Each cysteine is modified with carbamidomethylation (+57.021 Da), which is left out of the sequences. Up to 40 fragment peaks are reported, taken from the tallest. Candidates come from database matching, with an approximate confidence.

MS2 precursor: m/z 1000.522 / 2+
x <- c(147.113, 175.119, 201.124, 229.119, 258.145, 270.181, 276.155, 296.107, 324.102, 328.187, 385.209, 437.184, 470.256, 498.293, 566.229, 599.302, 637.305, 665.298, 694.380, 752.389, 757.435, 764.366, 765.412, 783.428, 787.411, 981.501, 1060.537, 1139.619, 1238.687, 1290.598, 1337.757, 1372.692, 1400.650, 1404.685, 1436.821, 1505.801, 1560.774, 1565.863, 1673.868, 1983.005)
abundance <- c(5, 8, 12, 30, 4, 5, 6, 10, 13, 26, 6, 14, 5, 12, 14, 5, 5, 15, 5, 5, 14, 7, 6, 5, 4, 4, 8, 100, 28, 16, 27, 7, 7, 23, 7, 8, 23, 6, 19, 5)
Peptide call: DLVLGVLDDTGHATFAVEK
Match confidence: near certain
Alternatives: none
Monoisotopic mass: 1999.0262 Da
Bonds covered: 9 of 18
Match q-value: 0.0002
Protein match: Ferritin-like domain-containing protein (SRIMR7_13695, A0ABY3Z0C8)
Taxon: Streptomyces rimosus
Order not shown by the fragments: D1-L2, L4-G5, V6-L7, T10-H12, T14-V17
Peak labels: 147.113 -> y1, 201.124 -> a2, 229.119 -> b2, 258.145 -> y2-18, 270.181 -> internal VLG, 276.155 -> y2, 328.187 -> b3, 385.209 -> internal GVLD, 498.293 -> b5, 694.380 -> y6, 765.412 -> y7, 1060.537 -> y10, 1290.598 -> y12

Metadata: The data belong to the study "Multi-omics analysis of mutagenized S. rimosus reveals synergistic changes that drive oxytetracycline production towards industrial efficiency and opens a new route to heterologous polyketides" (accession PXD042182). Sample from Streptomyces rimosus subsp. rimosus. Sample conditions: material: cells. Digest: trypsin. Recorded on Q Exactive HF. Processing: isotope clusters collapsed and converted to charge 1; other peaks left as measured.